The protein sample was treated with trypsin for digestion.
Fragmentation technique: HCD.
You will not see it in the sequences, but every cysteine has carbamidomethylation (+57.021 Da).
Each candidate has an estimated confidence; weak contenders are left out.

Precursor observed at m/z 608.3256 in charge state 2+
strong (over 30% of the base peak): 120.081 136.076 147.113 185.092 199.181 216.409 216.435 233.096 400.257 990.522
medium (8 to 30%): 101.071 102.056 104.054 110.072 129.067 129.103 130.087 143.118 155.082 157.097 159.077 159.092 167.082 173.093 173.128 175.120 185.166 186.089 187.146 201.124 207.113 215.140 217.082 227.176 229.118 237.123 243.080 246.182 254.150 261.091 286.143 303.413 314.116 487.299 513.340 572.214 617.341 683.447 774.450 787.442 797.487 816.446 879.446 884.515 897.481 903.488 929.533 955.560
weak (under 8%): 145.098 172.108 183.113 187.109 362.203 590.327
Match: EMASNGLIPGVK
Estimated confidence: almost certain
PTMs: none
Elemental formula: C52H90N14O17S
Theoretical neutral mass: 1214.6329 Da
Share of listed intensity explained: 31%
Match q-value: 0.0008
Observed mass: 1214.637 Da
Annotation: 102.056: a1 | 104.054: M immonium | 129.103: y1-H2O | 130.087: y1-NH3 | 147.113: y1 | 233.096: a2 | 243.080: b2-H2O | 246.182: y2 | 254.150: PGV internal | 261.091: b2 | 314.116: b3-H2O | 400.257: y4 | 513.340: y5 | 572.214: b6-H2O | 683.447: y7 | 797.487: y8 | 884.515: y9 | 955.560: y10